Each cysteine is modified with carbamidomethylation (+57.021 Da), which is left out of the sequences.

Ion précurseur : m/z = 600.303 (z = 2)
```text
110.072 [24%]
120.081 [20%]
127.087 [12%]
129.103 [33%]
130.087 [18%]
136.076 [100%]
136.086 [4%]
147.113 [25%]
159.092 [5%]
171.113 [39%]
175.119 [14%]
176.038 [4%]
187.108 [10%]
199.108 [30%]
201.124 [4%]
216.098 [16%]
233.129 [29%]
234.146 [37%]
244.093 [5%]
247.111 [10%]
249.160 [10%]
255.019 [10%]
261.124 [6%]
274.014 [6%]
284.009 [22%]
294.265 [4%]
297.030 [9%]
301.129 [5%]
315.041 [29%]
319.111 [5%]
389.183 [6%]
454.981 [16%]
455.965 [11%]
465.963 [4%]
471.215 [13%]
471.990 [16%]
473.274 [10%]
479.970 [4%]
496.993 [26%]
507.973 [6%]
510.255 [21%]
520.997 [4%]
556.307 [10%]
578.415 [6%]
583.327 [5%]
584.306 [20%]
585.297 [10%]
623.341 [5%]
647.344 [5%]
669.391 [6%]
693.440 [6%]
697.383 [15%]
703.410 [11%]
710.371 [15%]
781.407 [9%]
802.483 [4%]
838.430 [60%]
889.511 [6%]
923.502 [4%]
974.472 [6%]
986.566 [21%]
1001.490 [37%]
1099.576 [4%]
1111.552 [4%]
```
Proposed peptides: {"TPYGASIFQ[+0.9840]SK": "secure, 99%"}
Molecular formula: C55H82N12O18 | Monoisotopic mass: 1198.5870 Da | Cleavages seen: 8 of 10 | Measured neutral mass: 1198.591 Da
Peak annotations: imm(Y) (136.076), y8 (838.430), a2 (171.113), y2 (234.146), y9 (1001.490), y1-H2O (129.103), b2 (199.108), internal PY-CO (233.129), y1 (147.113), y4 (510.255), imm(F) (120.081), y1-NH3 (130.087), internal GAS (216.098), y6 (710.371), y7 (781.407), internal PYGA (389.183), internal PY (261.124), y5 (623.341), internal SI (201.124)

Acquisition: Sample origin: Homo sapiens. The peptides result from digestion with trypsin. The spectra were recorded with HCD fragmentation.